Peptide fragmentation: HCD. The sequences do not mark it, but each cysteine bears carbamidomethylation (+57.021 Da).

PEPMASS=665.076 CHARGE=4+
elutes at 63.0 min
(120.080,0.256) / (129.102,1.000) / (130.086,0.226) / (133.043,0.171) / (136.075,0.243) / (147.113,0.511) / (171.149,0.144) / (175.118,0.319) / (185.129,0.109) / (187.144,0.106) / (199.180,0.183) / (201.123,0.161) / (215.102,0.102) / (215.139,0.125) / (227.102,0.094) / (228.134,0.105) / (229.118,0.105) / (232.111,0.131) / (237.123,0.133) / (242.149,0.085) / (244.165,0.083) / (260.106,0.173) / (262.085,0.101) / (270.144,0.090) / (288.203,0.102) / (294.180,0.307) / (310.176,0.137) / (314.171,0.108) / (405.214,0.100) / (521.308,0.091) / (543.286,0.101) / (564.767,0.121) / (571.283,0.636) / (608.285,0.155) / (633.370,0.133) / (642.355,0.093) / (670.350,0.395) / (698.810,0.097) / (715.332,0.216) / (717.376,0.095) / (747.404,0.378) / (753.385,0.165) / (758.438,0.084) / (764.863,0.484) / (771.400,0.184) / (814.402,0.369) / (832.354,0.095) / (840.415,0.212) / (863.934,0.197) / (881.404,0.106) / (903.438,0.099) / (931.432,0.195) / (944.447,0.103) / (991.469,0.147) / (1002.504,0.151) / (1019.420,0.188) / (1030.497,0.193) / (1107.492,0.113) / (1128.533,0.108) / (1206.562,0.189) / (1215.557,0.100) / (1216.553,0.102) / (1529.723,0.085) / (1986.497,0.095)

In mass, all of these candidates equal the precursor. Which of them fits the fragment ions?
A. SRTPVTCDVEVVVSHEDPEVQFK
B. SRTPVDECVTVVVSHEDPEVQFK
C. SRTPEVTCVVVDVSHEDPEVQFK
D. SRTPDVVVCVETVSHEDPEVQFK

SRTPEVTCVVVDVSHEDPEVQFK, candidate C. Looking at matched b and y ions, we get 10 for A, 9 for B, 18 for C and 9 for D.

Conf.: 0.99
Peak assignments: imm(F) (120.080); y1-H2O (129.102); y1-NH3 (130.086); imm(C(cam)) (133.043); y1 (147.113); VT internal (201.123); VD internal (215.102); PE internal (227.102); VQ internal (228.134); EV internal (229.118); CV-CO internal (232.111); CV internal (260.106); TC internal (262.085); y2 (294.180); VVD internal (314.171); y3-NH3 (405.214); y4 (521.308); a5 (543.286); y9 2+ (564.767); b5 (571.283); y10 2+ (608.285); a6 (642.355); b6 (670.350); y12 2+ (715.332); y6 (747.404); b7-H2O (753.385); y13 2+ (764.863); b7 (771.400); y14 2+ (814.402); y15 2+ (863.934); a8 (903.438); b8 (931.432); y8 (991.469); a9 (1002.504); b9 (1030.497); y9 (1128.533); y10 (1215.557); y10 iso1 (1216.553)